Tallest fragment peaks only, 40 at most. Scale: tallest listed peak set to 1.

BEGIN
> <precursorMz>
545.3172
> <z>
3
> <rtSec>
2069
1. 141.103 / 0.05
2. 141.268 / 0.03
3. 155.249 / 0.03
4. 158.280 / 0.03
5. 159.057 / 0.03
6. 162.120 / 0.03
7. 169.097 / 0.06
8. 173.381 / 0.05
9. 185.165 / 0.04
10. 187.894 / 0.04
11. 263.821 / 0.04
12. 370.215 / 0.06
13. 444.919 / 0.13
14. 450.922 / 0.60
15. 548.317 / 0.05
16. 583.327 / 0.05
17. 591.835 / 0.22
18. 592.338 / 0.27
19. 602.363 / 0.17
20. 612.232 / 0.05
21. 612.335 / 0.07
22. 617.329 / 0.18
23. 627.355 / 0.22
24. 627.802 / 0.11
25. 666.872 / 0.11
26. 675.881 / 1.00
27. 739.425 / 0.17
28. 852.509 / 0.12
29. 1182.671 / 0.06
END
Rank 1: LGIPASGSVIHTLNVR
Confidence in the match: 0.90
Molecular formula: C72H124N22O21; Calculated mass: 1632.9311 Da; Mass error: -0.8 ppm; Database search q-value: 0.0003; From protein: Long-chain-fatty-acid--CoA ligase (FEAC_23600, A0A0D8FRX7); Protein positions: 83-98; Species: Ferrimicrobium acidiphilum; Measured neutral mass: 1632.930 Da; Peptide ends: one end was not made by the enzyme; Order not shown by the fragments: L1-I3, G7-V9, T12-R16
Matched peaks: 602.36 = y5 | 739.43 = y6 | 370.22 = y6²⁺ | 852.51 = y7 | 548.32 = y10²⁺ | 1182.67 = y11 | 591.84 = y11²⁺ | 627.36 = y12²⁺ | 675.88 = y13²⁺ | 450.92 = y13³⁺ | 583.33 = y11-NH3²⁺ | 666.87 = y13-H2O²⁺ | 141.10 = int. PA-CO | 169.10 = int. PA | 592.34 = y11²⁺ M+1

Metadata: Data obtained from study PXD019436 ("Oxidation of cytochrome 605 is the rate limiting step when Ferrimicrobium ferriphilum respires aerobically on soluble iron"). The sample derives from Ferrimicrobium acidiphilum DSM 19497. Sample details: strain: DSM 19497; material: cells. Proteins were proteolysed with trypsin. The measurements used Orbitrap Fusion as the mass spectrometer and HCD for fragmentation.